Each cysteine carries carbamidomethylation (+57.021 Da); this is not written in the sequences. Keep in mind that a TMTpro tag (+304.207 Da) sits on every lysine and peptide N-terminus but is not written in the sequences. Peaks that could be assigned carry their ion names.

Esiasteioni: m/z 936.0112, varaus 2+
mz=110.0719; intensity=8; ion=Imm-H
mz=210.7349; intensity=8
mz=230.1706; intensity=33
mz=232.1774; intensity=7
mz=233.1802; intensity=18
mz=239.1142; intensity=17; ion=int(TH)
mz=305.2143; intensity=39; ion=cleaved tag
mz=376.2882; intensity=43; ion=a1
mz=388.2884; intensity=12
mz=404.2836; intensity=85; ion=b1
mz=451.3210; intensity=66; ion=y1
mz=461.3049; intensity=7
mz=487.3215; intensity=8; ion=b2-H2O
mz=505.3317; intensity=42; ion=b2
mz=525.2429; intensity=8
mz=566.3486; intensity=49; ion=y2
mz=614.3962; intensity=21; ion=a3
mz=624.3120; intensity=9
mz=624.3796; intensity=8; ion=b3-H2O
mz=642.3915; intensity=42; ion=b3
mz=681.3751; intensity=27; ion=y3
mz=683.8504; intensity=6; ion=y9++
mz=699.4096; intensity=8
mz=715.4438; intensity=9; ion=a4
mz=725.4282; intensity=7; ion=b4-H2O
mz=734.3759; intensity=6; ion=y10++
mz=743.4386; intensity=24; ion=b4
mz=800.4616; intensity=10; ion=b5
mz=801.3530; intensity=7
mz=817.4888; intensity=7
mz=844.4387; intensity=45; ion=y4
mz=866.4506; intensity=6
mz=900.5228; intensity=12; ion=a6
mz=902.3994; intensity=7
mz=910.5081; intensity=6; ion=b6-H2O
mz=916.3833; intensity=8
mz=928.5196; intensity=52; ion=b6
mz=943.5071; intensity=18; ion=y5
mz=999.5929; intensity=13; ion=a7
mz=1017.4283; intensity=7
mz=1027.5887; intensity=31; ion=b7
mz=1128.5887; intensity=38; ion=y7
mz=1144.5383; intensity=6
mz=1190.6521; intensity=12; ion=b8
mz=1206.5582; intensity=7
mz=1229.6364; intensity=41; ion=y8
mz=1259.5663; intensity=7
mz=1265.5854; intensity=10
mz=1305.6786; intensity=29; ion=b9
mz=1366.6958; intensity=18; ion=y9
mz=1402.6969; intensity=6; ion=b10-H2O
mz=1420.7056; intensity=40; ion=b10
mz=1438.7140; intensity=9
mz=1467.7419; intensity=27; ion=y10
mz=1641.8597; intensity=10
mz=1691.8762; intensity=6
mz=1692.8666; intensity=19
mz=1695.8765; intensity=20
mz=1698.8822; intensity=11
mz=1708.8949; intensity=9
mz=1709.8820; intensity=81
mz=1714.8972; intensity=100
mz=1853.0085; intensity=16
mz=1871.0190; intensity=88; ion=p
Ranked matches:
- VTHTGQVYDDK (99%)
Modified residues: only the fixed ones
Mass error: -0.2 ppm
Bond coverage: 10 of 10
Source protein: NADH dehydrogenase [ubiquinone] iron-sulfur protein 6, mitochondrial (NDUFS6, O75380)
Order not fixed by the main ion series: none

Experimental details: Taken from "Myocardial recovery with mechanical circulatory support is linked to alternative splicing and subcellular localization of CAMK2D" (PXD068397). The biological material was derived from Homo sapiens. For digestion, trypsin was used. For these measurements the instrument was Q Exactive HF-X. The software merged each recognised isotope cluster into one peak at charge 1.